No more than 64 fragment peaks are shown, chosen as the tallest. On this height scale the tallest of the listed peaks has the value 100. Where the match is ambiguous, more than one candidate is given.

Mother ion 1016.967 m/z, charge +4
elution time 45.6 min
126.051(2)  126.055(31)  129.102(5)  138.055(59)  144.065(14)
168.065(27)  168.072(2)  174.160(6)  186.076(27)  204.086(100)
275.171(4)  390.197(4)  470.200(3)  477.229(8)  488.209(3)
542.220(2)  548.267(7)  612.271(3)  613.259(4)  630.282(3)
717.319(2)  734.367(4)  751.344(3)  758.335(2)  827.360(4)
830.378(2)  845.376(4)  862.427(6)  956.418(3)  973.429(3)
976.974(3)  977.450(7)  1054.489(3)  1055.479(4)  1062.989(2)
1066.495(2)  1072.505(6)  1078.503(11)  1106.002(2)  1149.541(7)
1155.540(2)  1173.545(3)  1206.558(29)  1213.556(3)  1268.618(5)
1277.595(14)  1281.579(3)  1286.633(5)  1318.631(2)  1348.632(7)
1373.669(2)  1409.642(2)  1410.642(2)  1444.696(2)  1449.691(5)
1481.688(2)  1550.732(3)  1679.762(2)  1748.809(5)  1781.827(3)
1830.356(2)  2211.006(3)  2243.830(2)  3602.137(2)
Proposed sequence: GNSAASAASQQVTLSAGSQTETTAAGATDQSVASDGAK + O-linked sugar of composition HexNAc2Hex1 (+568.212 Da) (site open) (fairly high)
Observed mass: 4063.839 Da
Fragment assignments: 275.171 is y3, 390.197 is y4, 477.229 is y5, 548.267 is y6, 734.367 is y8, 862.427 is y9, 977.450 is y10, 1078.503 is y11, 1149.541 is y12, 1206.558 is y13, 1277.595 is y14, 1348.632 is y15, 1449.691 is y16, 1550.732 is y17, 1679.762 is y18, 2211.006 is y24, 1106.002 is y24 2+, 488.209 is b6, 630.282 is b8, 717.319 is b9, 845.376 is b10, 973.429 is b11, 1072.505 is b12, 1173.545 is b13, 1286.633 is b14, 1373.669 is b15, 1444.696 is b16, 129.102 is y1-H2O, 470.200 is b6-H2O, 542.220 is b7-NH3, 612.271 is b8-H2O, 613.259 is b8-NH3, 827.360 is b10-H2O, 956.418 is b11-NH3, 1054.489 is b12-H2O, 1055.479 is b12-NH3, 1155.540 is b13-H2O, 1268.618 is b14-H2O, 138.055 is HexNAc fragment, 144.065 is HexNAc fragment, 168.065 is HexNAc-2H2O, 186.076 is HexNAc-H2O, 204.086 is HexNAc, 1748.809 is Y0 2+

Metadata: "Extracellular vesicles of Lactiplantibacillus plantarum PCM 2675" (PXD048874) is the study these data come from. Experimental condition: organism: Lactiplantibacillus plantarum; strain: PCM 2675; material: extracellular vesicles; medium: MRS agar. Protein cleavage by trypsin. The mass spectrometer used for acquisition was Q Exactive HF.